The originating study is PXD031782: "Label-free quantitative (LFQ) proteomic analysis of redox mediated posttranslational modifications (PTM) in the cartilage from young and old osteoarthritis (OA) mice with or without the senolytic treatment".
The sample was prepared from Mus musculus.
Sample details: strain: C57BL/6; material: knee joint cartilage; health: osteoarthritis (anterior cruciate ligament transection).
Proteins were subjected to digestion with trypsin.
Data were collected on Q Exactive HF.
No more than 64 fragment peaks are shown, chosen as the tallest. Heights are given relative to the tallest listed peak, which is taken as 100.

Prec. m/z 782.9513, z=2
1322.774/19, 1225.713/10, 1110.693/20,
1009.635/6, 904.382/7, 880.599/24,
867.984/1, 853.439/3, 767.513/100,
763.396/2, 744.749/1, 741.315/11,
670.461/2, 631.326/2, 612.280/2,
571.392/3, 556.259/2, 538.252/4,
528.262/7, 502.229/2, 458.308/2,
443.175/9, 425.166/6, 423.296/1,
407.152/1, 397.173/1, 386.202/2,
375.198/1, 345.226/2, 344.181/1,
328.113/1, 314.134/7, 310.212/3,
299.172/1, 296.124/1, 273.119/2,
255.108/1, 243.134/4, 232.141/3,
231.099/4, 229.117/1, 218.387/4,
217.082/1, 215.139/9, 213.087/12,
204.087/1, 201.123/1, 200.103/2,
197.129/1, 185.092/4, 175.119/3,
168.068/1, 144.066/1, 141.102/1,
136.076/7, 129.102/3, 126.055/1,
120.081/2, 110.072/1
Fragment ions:
  175.119 y1
  232.141 y2
  345.226 y3
  458.308 y4
  571.392 y5
  670.461 y6
  767.513 y7
  880.599 y8
  1009.635 y9
  1110.693 y10
  1225.713 y11
  1322.774 y12
  243.134 b2
  556.259 b5
  538.252 b5-H2O
  215.139 a2
  528.262 a5
  185.092 internal-PD-CO
  197.129 internal-PV
  213.087 internal-PD
  217.082 internal-DT
  231.099 internal-TE
  296.124 internal-PDT-H2O
  310.212 internal-LPV
  314.134 internal-PDT
  344.181 internal-TEL
  423.296 internal-LPVL
  443.175 internal-EPDT
Possible identities:
* IEPDTELPVLLLGR [0.99]
Formula: C71H121N17O22
Theoretical neutral mass: 1563.8872 Da
Error: +0.5 ppm
Bond coverage: 12 of 13
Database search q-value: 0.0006
Source protein: Serine protease HTRA4 (Htra4, A2RT60)
Protein positions: 260-273
Protein's organism: Mus musculus